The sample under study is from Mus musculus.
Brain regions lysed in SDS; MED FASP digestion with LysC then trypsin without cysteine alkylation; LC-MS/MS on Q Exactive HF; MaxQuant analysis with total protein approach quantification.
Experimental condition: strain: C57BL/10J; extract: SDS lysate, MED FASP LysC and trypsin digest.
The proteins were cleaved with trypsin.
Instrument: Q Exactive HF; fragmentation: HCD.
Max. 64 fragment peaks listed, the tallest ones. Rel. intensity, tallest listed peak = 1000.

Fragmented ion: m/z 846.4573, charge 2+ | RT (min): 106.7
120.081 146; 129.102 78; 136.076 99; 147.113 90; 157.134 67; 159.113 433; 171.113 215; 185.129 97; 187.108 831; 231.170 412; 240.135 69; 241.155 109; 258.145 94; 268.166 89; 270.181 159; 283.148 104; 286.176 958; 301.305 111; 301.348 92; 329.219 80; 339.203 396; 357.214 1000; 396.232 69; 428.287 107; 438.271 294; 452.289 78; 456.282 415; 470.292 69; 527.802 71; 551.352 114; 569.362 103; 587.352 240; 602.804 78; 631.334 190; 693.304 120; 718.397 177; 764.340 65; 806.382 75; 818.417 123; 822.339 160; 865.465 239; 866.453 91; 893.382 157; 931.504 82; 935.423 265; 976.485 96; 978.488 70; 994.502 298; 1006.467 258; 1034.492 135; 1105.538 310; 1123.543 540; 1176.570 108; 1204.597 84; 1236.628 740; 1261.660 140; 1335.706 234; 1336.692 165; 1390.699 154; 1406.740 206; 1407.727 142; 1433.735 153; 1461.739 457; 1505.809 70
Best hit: SVVAVLEEFMREALV (prob. 99%)
PTMs: none | Chemical formula: C76H126N18O23S | Calculated monoisotopic mass: 1690.8964 Da | Mass error: +2.2 ppm | Backbone bonds with an ion: 12 of 14 | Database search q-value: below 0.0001 | Neutral mass: 1690.900 Da | Residues the ladder does not order: S1-V2, L14-V15
What each peak is:
120.081  imm(F)
157.134  int AL-CO
159.113  a2
171.113  int VA
185.129  int AL
187.108  b2
231.170  y2
268.166  b3-H2O
270.181  int VVA
286.176  b3
329.219  a4
339.203  b4-H2O
357.214  b4
428.287  a5
438.271  b5-H2O
456.282  b5
551.352  b6-H2O
569.362  b6
587.352  y5
631.334  b11(2+)
718.397  y6
865.465  y7
976.485  y8-H2O
994.502  y8
1123.543  y9
1236.628  y10
1261.660  b11
1335.706  y11
1390.699  b12
1406.740  y12
1461.739  b13
1505.809  y13